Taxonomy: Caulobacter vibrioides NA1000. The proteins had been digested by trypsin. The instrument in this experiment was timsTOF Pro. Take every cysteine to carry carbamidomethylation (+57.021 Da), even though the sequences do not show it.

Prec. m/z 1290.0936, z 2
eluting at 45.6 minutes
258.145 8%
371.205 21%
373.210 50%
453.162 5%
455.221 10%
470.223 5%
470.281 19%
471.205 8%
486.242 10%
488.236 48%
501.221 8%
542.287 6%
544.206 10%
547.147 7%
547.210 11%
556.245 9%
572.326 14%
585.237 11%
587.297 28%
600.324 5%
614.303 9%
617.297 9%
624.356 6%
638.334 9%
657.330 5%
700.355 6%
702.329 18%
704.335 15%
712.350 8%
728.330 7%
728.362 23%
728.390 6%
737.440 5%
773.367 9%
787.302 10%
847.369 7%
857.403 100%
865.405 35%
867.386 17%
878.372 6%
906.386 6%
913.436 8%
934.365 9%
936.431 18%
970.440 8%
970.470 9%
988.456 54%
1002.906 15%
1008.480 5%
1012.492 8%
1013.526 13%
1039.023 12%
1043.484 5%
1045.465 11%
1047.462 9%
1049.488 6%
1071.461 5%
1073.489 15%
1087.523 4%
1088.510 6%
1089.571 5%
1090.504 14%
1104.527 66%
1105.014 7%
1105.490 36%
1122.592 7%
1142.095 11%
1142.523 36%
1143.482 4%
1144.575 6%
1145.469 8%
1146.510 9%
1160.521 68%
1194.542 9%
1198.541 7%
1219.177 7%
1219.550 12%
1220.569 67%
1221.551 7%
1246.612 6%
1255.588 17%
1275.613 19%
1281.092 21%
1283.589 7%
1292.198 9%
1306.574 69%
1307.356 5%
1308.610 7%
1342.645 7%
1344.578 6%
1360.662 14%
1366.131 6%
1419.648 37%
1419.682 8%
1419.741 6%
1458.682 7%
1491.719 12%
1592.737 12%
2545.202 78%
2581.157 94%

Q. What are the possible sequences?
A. LAWVEEEMTAISDPAAYDVDPEK
Match confidence: near certain

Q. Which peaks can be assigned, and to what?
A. 258.145: y2-18 | 371.205: b3 | 373.210: y3 | 470.223: y4-18 | 470.281: b4 | 471.205: y4-17 | 488.236: y4 | 587.297: y5 | 617.297: PAAYDV internal | 702.329: y6 | 728.362: b6 | 847.369: y7-18 | 857.403: b7 | 865.405: y7 | 936.431: y8 | 970.440: b8-18 | 988.456: b8 | 1071.461: b9-18 | 1104.527: y10 | 1105.014: y20^2 | 1142.523: b10-18 | 1160.521: b10 | 1219.550: y11 | 1255.588: b11-18 | 1281.092: precursor-18^2 | 1306.574: y12 | 1342.645: b12-18 | 1360.662: b12 | 1419.648: y13

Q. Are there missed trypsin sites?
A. It has none.

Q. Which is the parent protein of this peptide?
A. Ribonuclease D (rnd, A0A0H3CAA2), residues 174 to 196.

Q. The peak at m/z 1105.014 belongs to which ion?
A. The peak at m/z 1105.014 is the ion y20^2, which here means the last 20 residues (VEEEMTAISDPAAYDVDPEK), charge 2+.